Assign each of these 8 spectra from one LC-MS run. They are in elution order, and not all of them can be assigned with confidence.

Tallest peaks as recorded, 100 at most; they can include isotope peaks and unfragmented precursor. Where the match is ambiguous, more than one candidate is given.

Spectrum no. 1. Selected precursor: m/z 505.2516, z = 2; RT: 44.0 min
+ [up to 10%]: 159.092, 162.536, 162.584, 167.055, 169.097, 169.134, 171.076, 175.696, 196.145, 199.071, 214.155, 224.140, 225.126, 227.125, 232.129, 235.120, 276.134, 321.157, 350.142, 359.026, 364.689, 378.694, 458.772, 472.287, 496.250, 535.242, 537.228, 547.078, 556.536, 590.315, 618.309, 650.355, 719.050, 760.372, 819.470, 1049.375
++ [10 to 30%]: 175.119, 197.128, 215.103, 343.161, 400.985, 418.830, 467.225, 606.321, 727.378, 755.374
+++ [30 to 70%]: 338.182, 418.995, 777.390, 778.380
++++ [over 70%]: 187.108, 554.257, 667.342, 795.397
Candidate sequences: unidentified
Measured neutral mass: 1008.489 Da

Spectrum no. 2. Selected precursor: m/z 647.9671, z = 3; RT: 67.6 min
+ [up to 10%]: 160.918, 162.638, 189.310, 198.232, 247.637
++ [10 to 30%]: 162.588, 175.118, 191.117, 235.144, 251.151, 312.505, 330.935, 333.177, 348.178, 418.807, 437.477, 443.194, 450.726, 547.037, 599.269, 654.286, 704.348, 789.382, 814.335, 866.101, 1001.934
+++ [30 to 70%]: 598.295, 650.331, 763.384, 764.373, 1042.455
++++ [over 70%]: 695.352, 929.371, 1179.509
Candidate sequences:
1. DNRGDQGADLHMWIGEK (90%)
PTMs: none
Calculated mass: 1940.8799 Da
Bond coverage: 6 of 16
Measured neutral mass: 1940.879 Da
Annotated peaks: b9 (929.371), b11 (1179.509), y6 (763.384), b10 (1042.455), b8 (814.335), b4 (443.194), y3 (333.177), y7²⁺ (450.726)

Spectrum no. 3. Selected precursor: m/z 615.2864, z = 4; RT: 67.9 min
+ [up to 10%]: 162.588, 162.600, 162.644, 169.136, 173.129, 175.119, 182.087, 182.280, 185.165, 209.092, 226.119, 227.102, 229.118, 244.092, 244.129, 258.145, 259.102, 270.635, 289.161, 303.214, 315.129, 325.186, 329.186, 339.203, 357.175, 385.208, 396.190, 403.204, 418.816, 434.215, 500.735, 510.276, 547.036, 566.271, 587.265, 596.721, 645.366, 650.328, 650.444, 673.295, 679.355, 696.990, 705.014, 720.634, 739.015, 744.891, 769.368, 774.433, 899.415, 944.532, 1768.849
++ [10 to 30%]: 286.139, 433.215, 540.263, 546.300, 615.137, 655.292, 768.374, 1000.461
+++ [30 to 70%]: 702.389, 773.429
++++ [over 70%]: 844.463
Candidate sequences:
1. DKVDLEHQC[+57.0215]GYITMLN[+0.9840]HNNR (99%)
PTMs: carbamidomethylation on C9 and deamidation on N16
Calculated mass: 2457.1165 Da
Bond coverage: 10 of 19
Measured neutral mass: 2457.116 Da
Annotated peaks: y4 (540.263), y5 (655.292), y8 (1000.461), y6 (768.374), b2-H2O (226.119), y1 (175.119), y3 (403.204), b11²⁺ (673.295), y7 (899.415), y4²⁺ (270.635), y2 (289.161), b2 (244.129), b3-H2O (325.186), y8²⁺ (500.735), b2-NH3 (227.102)

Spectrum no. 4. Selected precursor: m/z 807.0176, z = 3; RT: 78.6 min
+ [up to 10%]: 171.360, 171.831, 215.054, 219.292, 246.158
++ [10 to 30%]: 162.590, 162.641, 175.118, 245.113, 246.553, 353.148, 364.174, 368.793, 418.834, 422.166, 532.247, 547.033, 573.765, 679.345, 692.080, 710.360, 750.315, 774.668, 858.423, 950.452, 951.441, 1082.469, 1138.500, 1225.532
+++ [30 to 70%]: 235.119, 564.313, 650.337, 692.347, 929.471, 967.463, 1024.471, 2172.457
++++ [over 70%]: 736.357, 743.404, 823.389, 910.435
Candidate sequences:
1. HPFLSQS[+79.9663]STGASGGGGSSGDEFIR via the M+1 peak (50%)
2. HPFLSQSS[+79.9663]TGASGGGGSSGDEFIR via the M+1 peak (25%)
3. HPFLSQSST[+79.9663]GASGGGGSSGDEFIR via the M+1 peak (10%)
4. HPFLSQSSTGAS[+79.9663]GGGGSSGDEFIR via the M+1 peak (10%)
Measured neutral mass: 2418.031 Da (M+1 peak)
Annotated peaks (first sequence): y7 (823.389), y6 (736.357), y8 (910.435), y10 (1024.471), y4 (564.313), b2 (235.119), y9 (967.463), b6-H2O (692.347), y11-H2O²⁺ (532.247), b3-H2O (364.174), y12 (1138.500), y5 (679.345), y13 (1225.532), b6 (710.360), y1 (175.118)

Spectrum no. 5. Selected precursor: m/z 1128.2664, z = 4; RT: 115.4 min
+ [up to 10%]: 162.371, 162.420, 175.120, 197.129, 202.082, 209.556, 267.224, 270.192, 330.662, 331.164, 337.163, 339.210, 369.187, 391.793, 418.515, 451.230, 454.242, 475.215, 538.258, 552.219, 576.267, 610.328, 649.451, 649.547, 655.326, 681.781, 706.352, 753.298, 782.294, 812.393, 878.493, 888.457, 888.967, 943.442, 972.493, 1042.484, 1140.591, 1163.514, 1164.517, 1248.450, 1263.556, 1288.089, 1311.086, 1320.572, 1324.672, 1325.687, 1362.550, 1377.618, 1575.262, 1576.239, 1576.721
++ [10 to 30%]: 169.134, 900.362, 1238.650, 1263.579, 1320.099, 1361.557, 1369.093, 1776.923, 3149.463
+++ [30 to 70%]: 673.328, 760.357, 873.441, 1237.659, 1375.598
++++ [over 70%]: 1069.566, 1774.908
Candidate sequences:
1. RLS[+79.9663]DSNFM[+15.9949]SNLPN[+0.9840]GYMSDLQRPDPPQQSPAPVLSPGSQER (80%)
Measured neutral mass: 4509.036 Da
Annotated peaks: y10 (1069.566), y17 (1774.908), y6 (673.328), y7 (760.357), y8 (873.441), y12 (1237.659), y29 (3149.463), b11-H3PO4 (1263.579), b11 (1361.557), internal PV-CO (169.134), b7 (900.362), internal PPQQS (538.258), b11 M+1 (1362.550), y12-H2O²⁺ (610.328), b4-H3PO4 (454.242), internal PV (197.129), y13 M+1 (1325.687), y29²⁺ (1575.262), b10 (1248.450), b22²⁺ (1311.086), y13 (1324.672), b8-H3PO4²⁺ (475.215), b4 (552.219), b2 (270.192), y11 (1140.591), b6 (753.298), b6-H3PO4 (655.326), y9 (972.493), y6²⁺ (337.163), y5 (576.267), internal PPQQ (451.230), y1 (175.120), b3-H3PO4 (339.210), internal RPD (369.187), internal SN (202.082)

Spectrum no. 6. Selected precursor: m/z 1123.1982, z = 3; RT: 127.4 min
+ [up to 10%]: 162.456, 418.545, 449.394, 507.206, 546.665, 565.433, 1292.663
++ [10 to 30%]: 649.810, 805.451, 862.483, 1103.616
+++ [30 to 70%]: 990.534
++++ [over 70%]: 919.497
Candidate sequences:
1. GILNN[+0.9840]GHSFQVDFTDDNNSSTLAGGPVTGIYR (35%)
2. GILNNGHSFQVDFTDDNN[+0.9840]SSTLAGGPVTGIYR (5%)
3. GILNNGHSFQVDFTDDN[+0.9840]NSSTLAGGPVTGIYR (5%)
4. GILN[+0.9840]NGHSFQVDFTDDNNSSTLAGGPVTGIYR (5%)
Measured neutral mass: 3366.573 Da
Annotated peaks (first sequence): y9 (919.497), y10 (990.534), y7 (805.451), y8 (862.483), y11 (1103.616)

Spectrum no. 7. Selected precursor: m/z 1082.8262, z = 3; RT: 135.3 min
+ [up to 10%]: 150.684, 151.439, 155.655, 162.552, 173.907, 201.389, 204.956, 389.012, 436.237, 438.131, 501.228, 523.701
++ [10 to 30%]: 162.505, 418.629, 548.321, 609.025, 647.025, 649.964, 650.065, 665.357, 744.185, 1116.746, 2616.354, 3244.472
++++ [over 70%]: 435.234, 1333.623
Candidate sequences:
1. PGPTQALS[+79.9663]PN[+0.9840]GENNNDIIPDSDGSNIIPYR (35%)
2. PGPTQALS[+79.9663]PNGENNN[+0.9840]DIIPDSDGSNIIPYR (5%)
3. PGPTQALS[+79.9663]PNGENN[+0.9840]NDIIPDSDGSNIIPYR (5%)
4. PGPTQALS[+79.9663]PNGEN[+0.9840]NNDIIPDSDGSNIIPYR (5%)
Measured neutral mass: 3245.457 Da
Annotated peaks (first sequence): y3 (435.234), y12 (1333.623), y4 (548.321), b7 (665.357), y3 M+1 (436.237)

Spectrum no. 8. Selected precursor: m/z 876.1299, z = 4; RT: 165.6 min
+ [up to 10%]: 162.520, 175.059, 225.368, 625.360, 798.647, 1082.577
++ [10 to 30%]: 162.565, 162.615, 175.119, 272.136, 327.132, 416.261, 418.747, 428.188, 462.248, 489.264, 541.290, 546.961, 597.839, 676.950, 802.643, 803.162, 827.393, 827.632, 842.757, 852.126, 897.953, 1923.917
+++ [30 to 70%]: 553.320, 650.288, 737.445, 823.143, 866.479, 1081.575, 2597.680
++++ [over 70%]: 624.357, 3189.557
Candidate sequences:
1. RDS[+79.9663]SS[+79.9663]S[+79.9663]VGSGEFTGIKELDDISQEIAHLQR (10%)
2. RDSS[+79.9663]S[+79.9663]S[+79.9663]VGSGEFTGIKELDDISQEIAHLQR (10%)
3. RDS[+79.9663]SS[+79.9663]SVGS[+79.9663]GEFTGIKELDDISQEIAHLQR (10%)
4. RDS[+79.9663]SSS[+79.9663]VGS[+79.9663]GEFTGIKELDDISQEIAHLQR (10%)
Measured neutral mass: 3500.490 Da
Annotated peaks (first sequence): y5 (624.357), y4 (553.320), y7 (866.479), y6 (737.445), y9 (1081.575), b2 (272.136), y1 (175.119), y10²⁺ (597.839), y9²⁺ (541.290), b4-H3PO4 (428.188), y15²⁺ (897.953), y8-NH3²⁺ (489.264), y3 (416.261), y9 M+1 (1082.577), y5 M+1 (625.360)

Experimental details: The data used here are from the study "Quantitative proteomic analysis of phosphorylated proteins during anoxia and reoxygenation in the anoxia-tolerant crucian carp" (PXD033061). The sample was sourced from Carassius carassius. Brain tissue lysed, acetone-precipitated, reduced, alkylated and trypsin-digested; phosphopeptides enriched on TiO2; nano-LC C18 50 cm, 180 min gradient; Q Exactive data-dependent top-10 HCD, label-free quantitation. Recorded for this sample: material: brain; extract: phosphopeptides (TiO2 enrichment). The enzyme used for digestion was trypsin. Recorded on Q Exactive.